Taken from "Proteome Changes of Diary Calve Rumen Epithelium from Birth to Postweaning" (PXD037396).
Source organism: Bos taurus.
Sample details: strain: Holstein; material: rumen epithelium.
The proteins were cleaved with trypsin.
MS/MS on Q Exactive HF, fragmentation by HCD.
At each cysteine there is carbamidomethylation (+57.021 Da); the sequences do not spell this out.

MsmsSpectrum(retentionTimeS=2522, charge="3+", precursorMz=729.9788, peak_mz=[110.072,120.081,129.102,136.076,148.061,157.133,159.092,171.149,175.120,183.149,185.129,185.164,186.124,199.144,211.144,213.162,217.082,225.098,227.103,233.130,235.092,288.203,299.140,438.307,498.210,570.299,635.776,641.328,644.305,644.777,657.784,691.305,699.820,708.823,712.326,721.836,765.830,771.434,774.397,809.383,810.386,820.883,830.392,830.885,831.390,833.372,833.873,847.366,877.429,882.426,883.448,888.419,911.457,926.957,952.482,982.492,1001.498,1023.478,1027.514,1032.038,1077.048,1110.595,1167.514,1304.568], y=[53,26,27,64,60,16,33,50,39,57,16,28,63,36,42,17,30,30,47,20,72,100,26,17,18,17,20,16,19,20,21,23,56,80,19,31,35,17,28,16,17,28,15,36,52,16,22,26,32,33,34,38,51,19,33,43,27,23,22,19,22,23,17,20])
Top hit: YYDFQHVVDHPEYPYSE
Estimated confidence: good, 85%
Close rivals: none found
Modifications: none | Formula: C103H130N22O32 | Theoretical neutral mass: 2186.9222 Da | Error: -3.5 ppm | Matched intensity: 21% | From protein: NADP-dependent oxidoreductase domain-containing protein (LOC527068, M0QW04) | Observed mass: 2186.915 Da | Specificity: one end was not made by the enzyme | Stretches of unproven order: Y1-D9, P11-E12, P14-Y15
Assignments: 110.07: Imm-H; 120.08: Imm-F; 136.08: Imm-Y; 148.06: y(1); 217.08: y(2)-H2O; 235.09: y(2); 299.14: a(2); 765.83: b(12)²⁺; 847.37: b(13)²⁺; 1167.51: b(9); 1304.57: b(10)